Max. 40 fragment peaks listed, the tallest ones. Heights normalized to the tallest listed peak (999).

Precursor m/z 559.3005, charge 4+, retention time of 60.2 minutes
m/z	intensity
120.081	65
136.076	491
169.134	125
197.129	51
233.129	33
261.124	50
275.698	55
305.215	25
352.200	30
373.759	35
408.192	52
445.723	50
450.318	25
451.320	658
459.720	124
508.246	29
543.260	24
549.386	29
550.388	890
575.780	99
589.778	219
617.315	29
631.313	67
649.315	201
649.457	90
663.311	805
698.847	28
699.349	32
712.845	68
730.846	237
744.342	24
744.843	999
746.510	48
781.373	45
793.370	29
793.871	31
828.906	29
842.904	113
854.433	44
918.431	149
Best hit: [TMTpro]-EAM[Oxidation]EHPYFYPVVK[TMTpro]
Assignment confidence: 99%
Modified residues: a TMTpro tag on the N-terminus, oxidation on M3 and a TMTpro tag on K13; Chemical formula: C93[13C]14H158N18[15N]4O27S; Bond coverage: 9 of 12; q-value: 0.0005; Precursor neutral mass: 2233.173 Da; Order not fixed by the main ion series: E1-E4
Assigned peaks: [(120.08, "immonium F"), (136.08, "immonium Y"), (169.13, "int PV-28"), (197.13, "int PV"), (233.13, "int PY-28"), (261.12, "int PY"), (275.70, "y2^2"), (305.22, "whole tag"), (373.76, "y4^2"), (408.19, "int PYF"), (451.32, "y1"), (459.72, "b5^2"), (508.25, "b6^2"), (550.39, "y2"), (589.78, "b7^2"), (649.46, "y3"), (663.31, "b8^2"), (744.84, "b9^2"), (746.51, "y4"), (781.37, "b4"), (793.37, "b10^2"), (793.87, "b10^2 M+1"), (842.90, "b11^2"), (854.43, "b5-64"), (918.43, "b5")]

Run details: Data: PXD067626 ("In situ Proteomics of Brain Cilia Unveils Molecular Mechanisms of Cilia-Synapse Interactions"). Biological source: Mus musculus. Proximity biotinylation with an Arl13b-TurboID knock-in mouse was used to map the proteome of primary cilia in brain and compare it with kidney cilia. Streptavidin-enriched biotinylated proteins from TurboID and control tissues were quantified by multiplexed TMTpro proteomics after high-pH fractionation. Recorded for this sample: extract: streptavidin-enriched biotinylated proteins; fraction: fraction 7. The peptides result from digestion with trypsin. Precursor fragmentation: HCD.